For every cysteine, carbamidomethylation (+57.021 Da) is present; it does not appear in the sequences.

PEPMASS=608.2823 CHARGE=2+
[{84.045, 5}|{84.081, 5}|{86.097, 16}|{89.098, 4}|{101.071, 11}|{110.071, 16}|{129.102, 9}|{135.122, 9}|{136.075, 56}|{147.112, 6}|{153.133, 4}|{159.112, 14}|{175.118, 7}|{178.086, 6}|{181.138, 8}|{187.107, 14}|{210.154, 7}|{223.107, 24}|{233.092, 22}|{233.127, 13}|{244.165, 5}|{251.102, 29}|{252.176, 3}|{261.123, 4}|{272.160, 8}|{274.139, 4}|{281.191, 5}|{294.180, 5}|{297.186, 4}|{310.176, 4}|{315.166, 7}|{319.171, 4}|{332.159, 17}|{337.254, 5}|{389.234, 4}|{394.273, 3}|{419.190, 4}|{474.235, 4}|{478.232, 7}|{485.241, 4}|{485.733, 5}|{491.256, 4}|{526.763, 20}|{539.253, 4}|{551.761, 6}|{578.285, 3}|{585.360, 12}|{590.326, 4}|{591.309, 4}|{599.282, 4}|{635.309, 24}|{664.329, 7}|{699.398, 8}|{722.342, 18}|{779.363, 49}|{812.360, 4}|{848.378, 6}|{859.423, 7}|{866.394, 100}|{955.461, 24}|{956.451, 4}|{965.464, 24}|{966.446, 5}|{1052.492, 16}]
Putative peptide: YSVSGSGSTAGSR [0.99]
PTMs: none | Chemical formula: C48H78N16O21 | Calculated monoisotopic mass: 1214.5527 Da | Precursor mass error: -2.2 ppm | Intensity explained: 60% | Cleavages seen: 10 of 12 | From protein: Plectin (PLEC, Q15149) | Protein positions: 4615-4627 | Order taken from the database: T9-A10, G11-S12
Peak assignments: y1 = 175.12; y3 = 319.17; y5 = 491.26; y6 = 578.29; y7 = 635.31; y8 = 722.34; y9 = 779.36; y10 = 866.39; y11 = 965.46; y12 = 1052.49; b2 = 251.10; y5-NH3 = 474.24; y10-H2O = 848.38; b2-H2O = 233.09; b3-H2O = 332.16; b4-H2O = 419.19; a2 = 223.11; parent-H2O(2+) = 599.28; int(SV-CO) = 159.11; int(SV) = 187.11; int(SVS) = 274.14; imm. Y = 136.08

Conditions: Organism: Homo sapiens. Dynamic SILAC proteomics measured protein degradation rates in quiescent human primary fibroblasts that were wild type, ATG5 knockout or ATG7 knockout. Cells were labeled with heavy arginine and lysine for 0 to 6 days to compare basal autophagic flux between genotypes. The sample: strain: HCA2-hTert; material: primary fibroblasts; genotype: ATG7 knockout; treatment: heavy SILAC labeling (13C6 Arg, 13C6 Lys); time: 2 days of labeling; medium: SILAC MEM with 15% dialyzed FBS; setting: confluent quiescent culture. The fragments were produced by HCD.